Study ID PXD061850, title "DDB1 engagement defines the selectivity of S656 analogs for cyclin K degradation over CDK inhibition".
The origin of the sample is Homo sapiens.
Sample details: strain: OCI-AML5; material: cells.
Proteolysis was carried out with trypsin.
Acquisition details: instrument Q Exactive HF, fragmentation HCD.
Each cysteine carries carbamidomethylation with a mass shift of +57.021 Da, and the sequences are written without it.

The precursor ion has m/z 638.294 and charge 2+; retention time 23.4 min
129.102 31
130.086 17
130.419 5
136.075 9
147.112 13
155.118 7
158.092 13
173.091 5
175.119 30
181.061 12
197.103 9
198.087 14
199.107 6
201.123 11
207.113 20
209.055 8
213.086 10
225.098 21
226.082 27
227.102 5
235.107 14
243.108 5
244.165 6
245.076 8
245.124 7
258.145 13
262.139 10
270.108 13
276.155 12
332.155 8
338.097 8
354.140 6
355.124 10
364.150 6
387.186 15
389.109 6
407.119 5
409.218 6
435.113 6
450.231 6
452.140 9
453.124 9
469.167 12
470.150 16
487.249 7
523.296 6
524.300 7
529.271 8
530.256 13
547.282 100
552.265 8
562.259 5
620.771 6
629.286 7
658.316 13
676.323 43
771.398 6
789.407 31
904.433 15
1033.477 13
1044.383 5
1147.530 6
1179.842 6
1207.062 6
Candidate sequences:
1. QNEDIEPTSSR, probability 0.99
Share of listed intensity explained: 54%
Backbone bonds with an ion: 8 of 10
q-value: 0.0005
From protein: WD repeat-containing protein 70 (WDR70, Q9NW82)
Location: 76-86
Protein's organism: Homo sapiens
Neutral mass: 1274.573 Da
Residues the ladder does not order: T8-S10
Ions assigned:
| m/z | ion |
|---|---|
| 158.092 | y1-17 |
| 175.119 | y1 |
| 199.107 | int PT |
| 225.098 | b2-18 |
| 226.082 | b2-17 |
| 227.102 | int EP |
| 243.108 | b2 |
| 245.076 | int ED |
| 245.124 | y2-17 |
| 332.155 | y3-17 |
| 354.140 | b3-18 |
| 355.124 | b3-17 |
| 450.231 | y4 |
| 469.167 | b4-18 |
| 470.150 | b4-17 |
| 529.271 | y5-18 |
| 530.256 | y5-17 |
| 547.282 | y5 |
| 629.286 | prec-18^2+ |
| 658.316 | y6-18 |
| 676.323 | y6 |
| 771.398 | y7-18 |
| 789.407 | y7 |
| 904.433 | y8 |
| 1033.477 | y9 |
| 1147.530 | y10 |